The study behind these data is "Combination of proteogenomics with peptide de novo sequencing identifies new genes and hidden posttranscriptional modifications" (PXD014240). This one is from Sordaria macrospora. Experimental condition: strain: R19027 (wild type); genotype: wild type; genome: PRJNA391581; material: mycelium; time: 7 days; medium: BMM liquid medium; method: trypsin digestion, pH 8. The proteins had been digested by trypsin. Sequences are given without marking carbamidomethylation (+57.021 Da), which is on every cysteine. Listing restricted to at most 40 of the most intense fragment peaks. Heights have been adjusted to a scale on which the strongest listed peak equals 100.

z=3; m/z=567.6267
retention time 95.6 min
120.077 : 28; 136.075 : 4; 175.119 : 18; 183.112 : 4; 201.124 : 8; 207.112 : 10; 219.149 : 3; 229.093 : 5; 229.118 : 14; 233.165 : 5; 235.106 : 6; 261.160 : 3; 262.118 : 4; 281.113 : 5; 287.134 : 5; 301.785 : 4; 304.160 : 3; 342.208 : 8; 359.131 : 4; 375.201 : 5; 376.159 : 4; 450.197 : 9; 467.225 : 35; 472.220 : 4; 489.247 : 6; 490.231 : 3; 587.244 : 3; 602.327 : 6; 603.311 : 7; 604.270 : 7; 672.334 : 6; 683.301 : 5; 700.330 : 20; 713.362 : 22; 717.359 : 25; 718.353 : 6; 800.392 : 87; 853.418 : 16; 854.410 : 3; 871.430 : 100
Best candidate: IDLFNNIASFVYER
ID confidence: 0.99
Other possibilities: none found
PTMs: none; Molecular formula: C79H117N19O23; Calculated mass: 1699.8570 Da; Error: +0.8 ppm; Matched intensity: 82%; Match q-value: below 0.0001; Species: Sordaria macrospora
Peak annotations:
120.077 : 28 ?; 136.075 : 4 immonium Y; 175.119 : 18 y(1); 183.112 : 4 ?; 201.124 : 8 a(2); 207.112 : 10 int(SF-CO); 219.149 : 3 ?; 229.093 : 5 int(NN); 229.118 : 14 b(2); 233.165 : 5 int(LF-CO); 235.106 : 6 int(SF); 261.160 : 3 int(LF); 262.118 : 4 int(FN); 281.113 : 5 ?; 287.134 : 5 y(2)-NH3; 301.785 : 4 ?; 304.160 : 3 y(2); 342.208 : 8 ?; 359.131 : 4 ?; 375.201 : 5 int(LFN); 376.159 : 4 int(FNN); 450.197 : 9 y(3)-NH3; 467.225 : 35 y(3); 472.220 : 4 ?; 489.247 : 6 int(LFNN); 490.231 : 3 int(DLFN); 587.244 : 3 ?; 602.327 : 6 ?; 603.311 : 7 b(5); 604.270 : 7 ?; 672.334 : 6 ?; 683.301 : 5 ?; 700.330 : 20 b(6)-NH3; 713.362 : 22 y(5); 717.359 : 25 b(6); 718.353 : 6 ?; 800.392 : 87 y(6); 853.418 : 16 y(7)-H2O; 854.410 : 3 y(7)-NH3; 871.430 : 100 y(7)